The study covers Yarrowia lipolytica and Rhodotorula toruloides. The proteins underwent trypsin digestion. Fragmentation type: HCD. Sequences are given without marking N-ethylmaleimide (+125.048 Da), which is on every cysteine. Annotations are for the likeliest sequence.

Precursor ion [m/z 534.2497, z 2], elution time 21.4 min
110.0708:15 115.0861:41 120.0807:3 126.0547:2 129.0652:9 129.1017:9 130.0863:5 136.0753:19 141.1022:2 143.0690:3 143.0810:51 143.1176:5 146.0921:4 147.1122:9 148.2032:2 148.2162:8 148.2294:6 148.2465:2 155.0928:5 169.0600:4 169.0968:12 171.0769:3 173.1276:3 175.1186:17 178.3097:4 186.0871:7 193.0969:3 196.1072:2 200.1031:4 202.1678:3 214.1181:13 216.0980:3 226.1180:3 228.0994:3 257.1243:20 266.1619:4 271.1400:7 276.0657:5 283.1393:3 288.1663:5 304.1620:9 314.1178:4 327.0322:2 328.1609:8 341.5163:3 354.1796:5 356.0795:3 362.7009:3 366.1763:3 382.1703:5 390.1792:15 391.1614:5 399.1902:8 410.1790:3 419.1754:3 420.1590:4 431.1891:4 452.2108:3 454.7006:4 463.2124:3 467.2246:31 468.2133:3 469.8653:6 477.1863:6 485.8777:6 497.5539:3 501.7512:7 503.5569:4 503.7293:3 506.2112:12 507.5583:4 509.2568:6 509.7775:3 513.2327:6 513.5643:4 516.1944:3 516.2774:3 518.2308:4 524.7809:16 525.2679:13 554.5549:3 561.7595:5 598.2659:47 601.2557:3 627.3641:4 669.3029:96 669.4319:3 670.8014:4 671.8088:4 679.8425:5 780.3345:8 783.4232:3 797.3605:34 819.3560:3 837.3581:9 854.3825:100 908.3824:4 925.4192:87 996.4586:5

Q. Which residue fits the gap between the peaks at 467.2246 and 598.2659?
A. Difference 131.0413, in line with methionine (M) (residue mass 131.0405).

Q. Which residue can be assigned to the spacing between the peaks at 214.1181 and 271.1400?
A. Observed difference: 57.0219. Matching residue: glycine (G). Residue mass: 57.0215.

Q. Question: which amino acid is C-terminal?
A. Arginine, i.e. R.

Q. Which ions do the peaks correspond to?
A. 115.0861 = a2+ | 129.0652 = int(AG) | 136.0753 = immonium Y | 143.0810 = b2+ | 175.1186 = y1+ | 186.0871 = int(GQ) | 196.1072 = b3-H2O+ | 200.1031 = int(QA) | 214.1181 = b3+ | 257.1243 = int(AGQ) | 271.1400 = b4+ | 304.1620 = y2+ | 328.1609 = int(AAGQ) | 382.1703 = b5-NH3+ | 390.1792 = y6-H2O++ | 454.7006 = y8-NH3++ | 463.2124 = y8++ | 467.2246 = y3+ | 598.2659 = y4+ | 669.3029 = y5+ | 780.3345 = y6-NH3+ | 797.3605 = y6+ | 837.3581 = y7-NH3+ | 854.3825 = y7+ | 925.4192 = y8+ | 996.4586 = y9+

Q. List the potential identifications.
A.
- AAAGQAMYER (prob. 0.99)

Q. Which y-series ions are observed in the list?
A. y1, y2, y3, y4, y5, y6, y7, y8 and y9.

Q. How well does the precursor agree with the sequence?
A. Referenced to the computed m/z of 534.2506, the error is -1.6 ppm.

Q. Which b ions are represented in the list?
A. b2, b3 and b4.